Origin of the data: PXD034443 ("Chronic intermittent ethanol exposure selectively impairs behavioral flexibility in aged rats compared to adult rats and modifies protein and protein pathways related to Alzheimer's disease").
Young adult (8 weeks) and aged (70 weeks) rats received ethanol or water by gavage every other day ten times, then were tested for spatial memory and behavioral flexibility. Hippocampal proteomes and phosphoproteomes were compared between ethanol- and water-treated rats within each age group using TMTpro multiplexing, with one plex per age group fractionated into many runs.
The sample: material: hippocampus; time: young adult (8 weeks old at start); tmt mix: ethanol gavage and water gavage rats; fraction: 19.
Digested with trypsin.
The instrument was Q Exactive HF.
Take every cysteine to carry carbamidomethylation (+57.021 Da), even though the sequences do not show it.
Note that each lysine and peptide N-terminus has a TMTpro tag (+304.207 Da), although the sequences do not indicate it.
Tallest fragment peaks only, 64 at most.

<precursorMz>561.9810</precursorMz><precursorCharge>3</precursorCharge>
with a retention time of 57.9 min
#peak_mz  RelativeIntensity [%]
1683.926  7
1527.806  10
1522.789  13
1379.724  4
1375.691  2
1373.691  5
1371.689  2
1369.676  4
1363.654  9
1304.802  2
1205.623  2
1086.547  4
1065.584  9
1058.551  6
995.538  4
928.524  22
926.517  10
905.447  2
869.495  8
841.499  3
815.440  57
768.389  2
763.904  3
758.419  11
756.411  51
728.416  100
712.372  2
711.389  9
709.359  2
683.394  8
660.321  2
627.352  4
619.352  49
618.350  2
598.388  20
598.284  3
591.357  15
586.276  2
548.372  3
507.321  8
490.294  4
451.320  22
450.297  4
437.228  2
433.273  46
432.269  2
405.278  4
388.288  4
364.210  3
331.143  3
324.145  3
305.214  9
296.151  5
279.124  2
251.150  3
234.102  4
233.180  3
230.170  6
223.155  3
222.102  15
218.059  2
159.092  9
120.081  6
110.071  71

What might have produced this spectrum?
QWHLGCFK
Estimated confidence: 0.99

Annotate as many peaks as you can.
110.071  Imm-H
120.081  Imm-F
159.092  Imm-W
218.059  int. GC
223.155  int. HL-CO
251.150  int. HL
296.151  int. WH-CO
305.214  tag ion
324.145  int. WH
331.143  int. LGC
405.278  a1
433.273  b1
437.228  int. WHL
451.320  y1
591.357  a2
598.388  y2
619.352  b2
728.416  a3
756.411  b3
758.419  y3
815.440  y4
841.499  a4
869.495  b4
926.517  b5
928.524  y5
1058.551  a6
1065.584  y6
1086.547  b6
1683.926  parent

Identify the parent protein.
Actin-binding LIM protein 1 (Ablim1, A0A8I5Y6A1), residues 272 to 279.